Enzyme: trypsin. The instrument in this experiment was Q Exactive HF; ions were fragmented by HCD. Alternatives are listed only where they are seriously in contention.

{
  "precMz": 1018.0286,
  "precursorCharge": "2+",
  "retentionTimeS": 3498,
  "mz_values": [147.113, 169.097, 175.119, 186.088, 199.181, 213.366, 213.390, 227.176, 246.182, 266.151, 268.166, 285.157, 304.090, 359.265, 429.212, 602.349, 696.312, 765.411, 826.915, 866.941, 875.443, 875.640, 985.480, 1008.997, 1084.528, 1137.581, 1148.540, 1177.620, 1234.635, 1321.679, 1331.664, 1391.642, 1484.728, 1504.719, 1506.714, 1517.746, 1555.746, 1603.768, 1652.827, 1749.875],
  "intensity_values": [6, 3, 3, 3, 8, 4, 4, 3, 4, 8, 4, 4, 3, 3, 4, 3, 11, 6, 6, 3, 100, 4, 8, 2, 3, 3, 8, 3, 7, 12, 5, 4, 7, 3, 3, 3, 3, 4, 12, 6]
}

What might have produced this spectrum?
VSVPPAYSGGQNIYNELVK
Conf.: 99%

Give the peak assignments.
147.113: y1; 169.097: b2-H2O; 186.088: internal GQ; 246.182: y2; 266.151: internal PPA; 268.166: b3-H2O; 359.265: y3; 429.212: internal PPAY; 602.349: y5; 765.411: y6; 826.915: y15^2; 866.941: y16-NH3^2; 875.443: y16^2; 1177.620: y10; 1234.635: y11; 1321.679: y12; 1484.728: y13; 1652.827: y15; 1749.875: y16

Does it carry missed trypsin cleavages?
No missed cleavages.

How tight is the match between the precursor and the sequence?
Calculation gives m/z 1018.0284, hence an error of +0.2 ppm.

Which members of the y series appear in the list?
y1, y2, y3, y5, y6, y10, y11, y12, y13, y15 and y16.

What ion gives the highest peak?
The ion observed at m/z 875.443 is y16^2. It represents the last 16 residues (PPAYSGGQNIYNELVK), charge 2+.